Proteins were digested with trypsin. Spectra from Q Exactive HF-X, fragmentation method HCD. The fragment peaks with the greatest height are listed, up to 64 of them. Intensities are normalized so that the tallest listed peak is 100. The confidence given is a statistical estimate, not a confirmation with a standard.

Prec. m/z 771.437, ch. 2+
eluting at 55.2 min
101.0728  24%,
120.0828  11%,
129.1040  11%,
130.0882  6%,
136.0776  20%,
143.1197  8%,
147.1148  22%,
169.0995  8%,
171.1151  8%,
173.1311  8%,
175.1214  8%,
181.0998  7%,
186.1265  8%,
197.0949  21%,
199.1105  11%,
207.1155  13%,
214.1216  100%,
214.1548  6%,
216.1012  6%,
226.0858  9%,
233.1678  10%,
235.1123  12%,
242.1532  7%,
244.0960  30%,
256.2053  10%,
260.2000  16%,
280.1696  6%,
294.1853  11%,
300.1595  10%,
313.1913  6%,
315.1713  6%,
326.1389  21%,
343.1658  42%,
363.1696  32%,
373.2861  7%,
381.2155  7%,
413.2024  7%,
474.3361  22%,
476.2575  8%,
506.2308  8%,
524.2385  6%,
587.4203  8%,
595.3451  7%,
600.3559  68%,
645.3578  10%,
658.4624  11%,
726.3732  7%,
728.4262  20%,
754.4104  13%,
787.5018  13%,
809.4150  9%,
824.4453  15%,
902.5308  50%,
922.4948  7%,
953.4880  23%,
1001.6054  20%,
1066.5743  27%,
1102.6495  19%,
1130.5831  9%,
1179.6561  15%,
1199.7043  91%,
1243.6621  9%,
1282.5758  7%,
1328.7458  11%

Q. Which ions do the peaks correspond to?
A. 147.1148 y1 +K, 260.2000 y2 +L, 373.2861 y3 +I, 474.3361 y4 +T, 587.4203 y5 +I, 658.4624 y6 +A, 787.5018 y7 +E, 902.5308 y8 +D, 1001.6054 y9 +V, 1102.6495 y10 +T, 1199.7043 y11 +P, 600.3559 y11++, 1328.7458 y12 +E, 214.1216 b2 +VN, 343.1658 b3 +E, 129.1040 y1-H2O, 130.0882 y1-NH3, 197.0949 b2-NH3, 326.1389 b3-NH3, 524.2385 b5-NH3, 186.1265 a2, 315.1713 a3, 171.1151 internal PT-CO, 181.0998 internal PT-H2O, 199.1105 internal PT, 216.1012 internal NE-CO, 226.0858 internal NE-H2O, 244.0960 internal NE

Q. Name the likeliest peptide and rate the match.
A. VNEPTVDEAITILK (confidence 99%)

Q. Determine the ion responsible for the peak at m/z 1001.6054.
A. That's y9 at m/z 1001.6054, in other words the last 9 residues (VDEAITILK), charge 1+.

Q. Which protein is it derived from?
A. ATP-dependent Clp protease ATP-binding subunit (CKN69_08040, A0A5F0MEA2, Carnobacterium divergens), residues 276 to 289; the same sequence is also encoded elsewhere (other genes: 1).

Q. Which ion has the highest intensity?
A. The peak at m/z 214.1216 is b2: the first 2 residues (VN), charge 1+.

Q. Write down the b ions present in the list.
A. b2 and b3.